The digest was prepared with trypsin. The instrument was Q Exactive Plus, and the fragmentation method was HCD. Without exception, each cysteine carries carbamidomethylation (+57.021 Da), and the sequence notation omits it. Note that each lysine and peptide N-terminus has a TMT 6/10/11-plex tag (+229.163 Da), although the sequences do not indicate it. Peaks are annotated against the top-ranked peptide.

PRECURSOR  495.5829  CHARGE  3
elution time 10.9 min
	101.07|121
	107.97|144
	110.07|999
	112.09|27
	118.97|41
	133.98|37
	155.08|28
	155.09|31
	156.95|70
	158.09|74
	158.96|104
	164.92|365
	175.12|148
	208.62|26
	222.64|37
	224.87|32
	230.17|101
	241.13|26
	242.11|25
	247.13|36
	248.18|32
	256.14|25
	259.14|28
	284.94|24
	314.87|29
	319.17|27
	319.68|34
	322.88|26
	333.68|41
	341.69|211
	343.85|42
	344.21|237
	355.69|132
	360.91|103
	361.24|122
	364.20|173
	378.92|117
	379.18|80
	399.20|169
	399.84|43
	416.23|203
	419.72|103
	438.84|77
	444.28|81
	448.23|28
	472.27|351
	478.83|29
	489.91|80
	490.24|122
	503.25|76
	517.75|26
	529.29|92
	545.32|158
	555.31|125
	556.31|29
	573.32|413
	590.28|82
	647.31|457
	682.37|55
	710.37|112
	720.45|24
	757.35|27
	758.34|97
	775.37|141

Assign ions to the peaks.
175.12 y1 +R
319.17 y3 +GS
416.23 y4 +P
208.62 y4++
503.25 y5 +S
590.28 y6 +S
647.31 y7 +G
775.37 y8 +Q
344.21 b1 +N
472.27 b2 +Q
573.32 b3 +T
710.37 b4 +H
355.69 b4++
419.72 b5++ +Q
448.23 b6++ +G
158.09 y1-NH3
399.20 y4-NH3
757.35 y8-H2O
758.34 y8-NH3
379.18 y8-H2O++
555.31 b3-H2O
444.28 a2
545.32 a3
489.91 precursor-NH3+++
155.08 PG internal
242.11 SPG internal
101.07 immonium Q
110.07 immonium H
112.09 immonium R-NH3
230.17 intact tag
490.24 precursor-NH3+++ 13C

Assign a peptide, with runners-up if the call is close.
NQTHQGSSPGSR (prob. 99%)

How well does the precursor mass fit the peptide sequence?
The calculated m/z equals 495.5850; accordingly, the error equals -4.2 ppm.

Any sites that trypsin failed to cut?
None present.